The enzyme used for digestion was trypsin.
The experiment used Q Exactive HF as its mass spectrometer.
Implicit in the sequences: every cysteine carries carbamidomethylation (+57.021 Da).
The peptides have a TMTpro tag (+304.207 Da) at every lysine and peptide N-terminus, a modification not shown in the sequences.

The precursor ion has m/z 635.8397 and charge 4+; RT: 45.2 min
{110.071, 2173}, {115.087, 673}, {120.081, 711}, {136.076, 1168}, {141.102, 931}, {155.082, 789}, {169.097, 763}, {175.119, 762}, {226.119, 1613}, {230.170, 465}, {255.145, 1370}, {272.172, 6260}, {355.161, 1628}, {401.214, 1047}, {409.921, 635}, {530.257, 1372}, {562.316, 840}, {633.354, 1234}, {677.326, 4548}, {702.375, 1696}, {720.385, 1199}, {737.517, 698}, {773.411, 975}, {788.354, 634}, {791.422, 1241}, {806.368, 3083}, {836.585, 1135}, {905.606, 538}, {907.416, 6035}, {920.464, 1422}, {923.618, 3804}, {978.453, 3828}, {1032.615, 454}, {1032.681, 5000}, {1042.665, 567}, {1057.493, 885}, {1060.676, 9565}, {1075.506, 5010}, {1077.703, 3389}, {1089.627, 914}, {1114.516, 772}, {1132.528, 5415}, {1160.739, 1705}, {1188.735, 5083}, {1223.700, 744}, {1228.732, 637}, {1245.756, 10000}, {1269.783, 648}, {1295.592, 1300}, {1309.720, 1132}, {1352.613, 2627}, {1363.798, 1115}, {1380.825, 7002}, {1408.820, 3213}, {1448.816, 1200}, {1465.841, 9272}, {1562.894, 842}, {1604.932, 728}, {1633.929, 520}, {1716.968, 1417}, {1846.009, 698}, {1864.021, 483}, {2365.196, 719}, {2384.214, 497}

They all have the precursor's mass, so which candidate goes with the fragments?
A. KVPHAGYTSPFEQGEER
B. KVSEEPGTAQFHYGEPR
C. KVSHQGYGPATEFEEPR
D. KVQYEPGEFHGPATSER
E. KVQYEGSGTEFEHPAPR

KVSHQGYGPATEFEEPR, option C.

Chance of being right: 99%
Peak identities:
mz,ion
175.119,y1+
272.172,y2+
401.214,y3+
530.257,y4+
677.326,y5+
806.368,y6+
907.416,y7+
978.453,y8+
1075.506,y9+
1132.528,y10+
1295.592,y11+
1352.613,y12+
737.517,b1+
836.585,b2+
923.618,b3+
1060.676,b4+
1188.735,b5+
1245.756,b6+
1408.820,b7+
1465.841,b8+
1562.894,b9+
1633.929,b10+
1864.021,b12+
255.145,y2-NH3+
788.354,y6-H2O+
1057.493,y9-H2O+
1114.516,y10-H2O+
905.606,b3-H2O+
1042.665,b4-H2O+
1228.732,b6-NH3+
1448.816,b8-NH3+
1716.968,b11-H2O+
1846.009,b12-H2O+
1032.681,a4+
1160.739,a5+
1380.825,a7+
141.102,int(PA-CO)
155.082,int(GP)
169.097,int(PA)
226.119,int(GPA)
110.071,immonium H
120.081,immonium F
136.076,immonium Y